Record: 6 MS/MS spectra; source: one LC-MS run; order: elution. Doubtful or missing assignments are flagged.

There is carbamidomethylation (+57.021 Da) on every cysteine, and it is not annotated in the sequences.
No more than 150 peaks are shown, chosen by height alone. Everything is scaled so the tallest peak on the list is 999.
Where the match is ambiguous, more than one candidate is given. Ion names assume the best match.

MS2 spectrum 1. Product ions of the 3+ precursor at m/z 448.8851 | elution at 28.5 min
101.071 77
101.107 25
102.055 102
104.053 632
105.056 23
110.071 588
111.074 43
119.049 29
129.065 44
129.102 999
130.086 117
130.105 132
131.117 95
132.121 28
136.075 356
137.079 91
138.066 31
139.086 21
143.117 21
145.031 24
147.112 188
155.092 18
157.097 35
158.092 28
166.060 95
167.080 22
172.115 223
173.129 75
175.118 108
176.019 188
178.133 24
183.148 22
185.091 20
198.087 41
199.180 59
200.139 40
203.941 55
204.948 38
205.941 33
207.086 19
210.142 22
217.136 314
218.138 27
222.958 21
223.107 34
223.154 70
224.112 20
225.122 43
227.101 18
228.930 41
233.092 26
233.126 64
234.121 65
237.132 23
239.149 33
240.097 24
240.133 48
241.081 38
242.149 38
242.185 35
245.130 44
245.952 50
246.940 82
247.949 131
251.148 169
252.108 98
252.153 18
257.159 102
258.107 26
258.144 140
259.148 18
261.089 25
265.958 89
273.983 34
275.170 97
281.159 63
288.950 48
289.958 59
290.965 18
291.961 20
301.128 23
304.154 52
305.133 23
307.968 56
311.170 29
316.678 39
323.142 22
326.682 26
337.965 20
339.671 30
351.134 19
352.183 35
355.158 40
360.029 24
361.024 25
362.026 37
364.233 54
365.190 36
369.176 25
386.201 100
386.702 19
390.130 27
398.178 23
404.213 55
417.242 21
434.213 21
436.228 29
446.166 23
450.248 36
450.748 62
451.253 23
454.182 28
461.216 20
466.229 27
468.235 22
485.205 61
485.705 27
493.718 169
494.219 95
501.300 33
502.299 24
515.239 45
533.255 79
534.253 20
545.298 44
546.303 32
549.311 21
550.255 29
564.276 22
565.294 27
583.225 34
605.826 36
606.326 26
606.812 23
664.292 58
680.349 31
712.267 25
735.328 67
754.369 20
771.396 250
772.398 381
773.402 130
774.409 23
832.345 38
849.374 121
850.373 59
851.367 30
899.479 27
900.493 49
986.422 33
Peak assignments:
147.112	y1 +K
275.170	y2 +Q
404.213	y3 +E
533.255	y4 +E
664.292	y5 +M
735.328	y6 +A
849.374	y7 +N
986.422	y8 +H
493.718	y8(2+)
550.255	y9(2+) +L
606.812	y10(2+) +L
245.130	b2 +ML
680.349	b6
129.102	y1-H2O
130.086	y1-NH3
257.159	y2-H2O
258.144	y2-NH3
386.201	y3-H2O
515.239	y4-H2O
832.345	y7-NH3
485.205	y8-NH3(2+)
217.136	a2
323.142	int. HNA
364.233	int. LLH
365.190	int. LHN
390.130	int. MEE
436.228	int. LHNA
446.166	int. NAME
454.182	int. HNAM
101.071	Q immonium
101.107	K immonium
102.055	E immonium
104.053	M immonium
110.071	H immonium
105.056	M immonium iso1
111.074	H immonium iso1
130.105	y1-H2O iso1
218.138	a2 iso1
259.148	y2-NH3 iso1
485.705	y8-NH3(2+) iso1
494.219	y8(2+) iso1
534.253	y4 iso1
850.373	y7 iso1
Matches:
* MLLHNAMEEQK picked at isotope +1 - 99%
Theoretical neutral mass: 1342.6373 Da
Cleavages seen: 10 of 10
Observed mass: 1343.633 Da (M+1 peak)

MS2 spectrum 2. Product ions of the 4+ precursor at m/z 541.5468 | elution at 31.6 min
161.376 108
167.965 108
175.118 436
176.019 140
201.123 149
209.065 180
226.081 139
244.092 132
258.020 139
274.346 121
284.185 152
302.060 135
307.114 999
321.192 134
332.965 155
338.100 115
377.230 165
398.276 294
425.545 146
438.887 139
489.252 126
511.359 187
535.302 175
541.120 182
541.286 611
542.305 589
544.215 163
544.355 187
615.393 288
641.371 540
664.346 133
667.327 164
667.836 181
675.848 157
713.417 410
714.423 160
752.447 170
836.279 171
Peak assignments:
175.118	y1 +R
544.355	y5
615.393	y6 +A
752.447	y7 +H
675.848	y13(2+)
398.276	b4
511.359	b5 +I
713.417	b7 +SD
667.327	y13-NH3(2+)
714.423	b7 iso1
Matches:
* KGVLISDVNENGPSHAAGIKR picked at isotope +1 - 90%
Theoretical neutral mass: 2161.1604 Da
Cleavages seen: 8 of 20
Observed mass: 2162.158 Da (M+1 peak)

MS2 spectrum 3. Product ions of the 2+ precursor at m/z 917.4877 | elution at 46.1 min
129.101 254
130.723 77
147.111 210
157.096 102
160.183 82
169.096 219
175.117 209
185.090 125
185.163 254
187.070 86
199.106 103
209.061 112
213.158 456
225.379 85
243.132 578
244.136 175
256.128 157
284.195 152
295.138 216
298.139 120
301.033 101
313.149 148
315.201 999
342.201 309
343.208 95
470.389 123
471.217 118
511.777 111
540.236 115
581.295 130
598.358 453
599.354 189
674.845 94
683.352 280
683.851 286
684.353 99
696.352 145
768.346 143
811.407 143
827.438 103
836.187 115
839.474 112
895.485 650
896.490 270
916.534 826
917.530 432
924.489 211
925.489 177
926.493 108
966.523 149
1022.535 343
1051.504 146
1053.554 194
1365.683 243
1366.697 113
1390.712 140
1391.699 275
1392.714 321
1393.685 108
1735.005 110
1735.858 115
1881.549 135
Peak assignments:
147.111	y1 +K
315.201	y3 +PA
598.358	y6 +PSV
895.485	y9 +PAE
966.523	y10 +A
1053.554	y11 +S
1365.683	y15
683.352	y15(2+)
213.158	b2 +LV
284.195	b3 +A
129.101	y1-H2O
674.845	y15-NH3(2+)
185.163	a2
256.128	int. APS
298.139	int. PAE
313.149	int. PGGT
471.217	int. PGGTSA
683.851	y15(2+) iso1
684.353	y15(2+) iso2
896.490	y9 iso1
1366.697	y15 iso1
Matches:
* LVAPSPGGTSAPAEPSVPAK picked at isotope +1 - 90%
Theoretical neutral mass: 1831.9680 Da
Cleavages seen: 9 of 19
Observed mass: 1832.961 Da (M+1 peak)

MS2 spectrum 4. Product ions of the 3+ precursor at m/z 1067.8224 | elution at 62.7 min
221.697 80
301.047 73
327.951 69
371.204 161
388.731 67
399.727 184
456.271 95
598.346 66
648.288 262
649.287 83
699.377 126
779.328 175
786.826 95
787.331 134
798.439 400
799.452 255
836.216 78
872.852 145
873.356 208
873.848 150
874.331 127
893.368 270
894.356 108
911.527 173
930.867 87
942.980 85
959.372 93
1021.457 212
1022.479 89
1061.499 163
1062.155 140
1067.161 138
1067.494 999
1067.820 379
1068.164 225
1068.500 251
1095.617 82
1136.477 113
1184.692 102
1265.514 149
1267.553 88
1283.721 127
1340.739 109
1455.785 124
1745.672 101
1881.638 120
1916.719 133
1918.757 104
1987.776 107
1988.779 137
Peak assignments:
648.288	y7
779.328	y8 +M
893.368	y9 +N
1021.457	y10 +K
1136.477	y11 +D
1265.514	y12 +E
786.826	y15(2+) +SGY
872.852	y17(2+) +GD
1916.719	y19 +GN[+0.9840]
1987.776	y20 +A
371.204	b3 +RVD
699.377	b7
798.439	b8 +V
399.727	b8(2+)
911.527	b9 +I
456.271	b9(2+)
1283.721	b13
1340.739	b14 +G
1455.785	b15 +N[+0.9840]
1095.617	b11-H2O
598.346	b12-NH3(2+)
1061.499	parent-NH3(3+)
1067.161	parent(3+)
649.287	y7 iso1
787.331	y15(2+) iso1
873.356	y17(2+) iso1
1067.494	parent(3+) iso1
1067.820	parent(3+) iso2
1988.779	y20 iso1
Matches:
* RVDAVTGVITTVAGN[+0.9840]GDSGYEDKNMGGCGAAR picked at isotope +2 - 90%
Theoretical neutral mass: 3198.4670 Da
Cleavages seen: 15 of 31
Observed mass: 3200.445 Da (M+2 peak)

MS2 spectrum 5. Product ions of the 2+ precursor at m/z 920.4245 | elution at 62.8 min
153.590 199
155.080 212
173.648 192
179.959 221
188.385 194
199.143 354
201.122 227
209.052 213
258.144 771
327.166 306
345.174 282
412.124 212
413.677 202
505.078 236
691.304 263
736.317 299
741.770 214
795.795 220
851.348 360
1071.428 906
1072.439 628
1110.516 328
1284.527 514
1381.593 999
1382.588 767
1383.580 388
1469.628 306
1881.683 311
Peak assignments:
736.317	y6
851.348	y7 +D
1071.428	y9 +GY
1284.527	y12 +GGV
1381.593	y13 +P
691.304	y13(2+)
258.144	b3 +SGI
155.080	int. PG
201.122	int. IS
1072.439	y9 iso1
1382.588	y13 iso1
1383.580	y13 iso2
Matches:
* SGIISPGGVGYDVNCGMR picked at isotope +1 - 80%
* SGISIPGGVGYDVNCGMR picked at isotope +1 - 5%
Observed mass: 1838.834 Da (M+1 peak)

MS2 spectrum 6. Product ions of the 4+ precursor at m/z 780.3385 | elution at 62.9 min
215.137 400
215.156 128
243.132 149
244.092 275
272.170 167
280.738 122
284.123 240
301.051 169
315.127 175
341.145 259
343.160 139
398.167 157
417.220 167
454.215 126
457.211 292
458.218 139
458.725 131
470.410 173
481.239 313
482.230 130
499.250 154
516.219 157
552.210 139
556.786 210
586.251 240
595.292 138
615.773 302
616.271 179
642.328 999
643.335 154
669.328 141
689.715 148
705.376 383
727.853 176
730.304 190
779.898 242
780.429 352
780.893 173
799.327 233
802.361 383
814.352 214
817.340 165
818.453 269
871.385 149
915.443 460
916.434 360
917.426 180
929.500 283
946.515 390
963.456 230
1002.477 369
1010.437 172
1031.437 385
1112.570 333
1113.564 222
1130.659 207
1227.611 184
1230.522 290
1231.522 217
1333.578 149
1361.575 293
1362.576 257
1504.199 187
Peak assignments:
417.220	y4
642.328	y6 +PQ
802.361	y7 +C
915.443	y8 +L
1002.477	y9 +S
457.211	b4
730.304	b7 +GSE
817.340	b8 +S
1031.437	b10 +VD
516.219	b10(2+)
1230.522	b12 +QA
615.773	b12(2+)
1361.575	b13 +M
799.327	b8-H2O
1333.578	a13
244.092	int. ADG
284.123	int. PGE
315.127	int. DQA
343.160	int. VDQ
398.167	int. PGEN
458.218	b4 iso1
616.271	b12(2+) iso1
643.335	y6 iso1
1231.522	b12 iso1
1362.576	b13 iso1
Matches:
* RNADGSESVDQAMPGENGNWSLCPQNAGR picked at isotope +1 - 50%
* RNADGSESVDQAMPGEN[+0.9840]GNWSLCPQNAGR - 35%
* RNADGSESVDQAMPGENGN[+0.9840]WSLCPQNAGR - 5%
Observed mass: 3117.325 Da (M+1 peak)

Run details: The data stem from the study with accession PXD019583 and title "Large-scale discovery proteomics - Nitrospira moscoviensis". The sample was prepared from Nitrospira moscoviensis. Recorded for this sample: run type: fraction series; strain: M-1; genome: NZ_CP011801.1; material: cells; medium: NOB mineral salts medium with nitrite; setting: membrane bioreactor, steady state; extract: soluble protein fraction, high pH reversed-phase fractionated; fraction: high pH fraction 4. Digest: trypsin. Mass spectrometer: Q Exactive.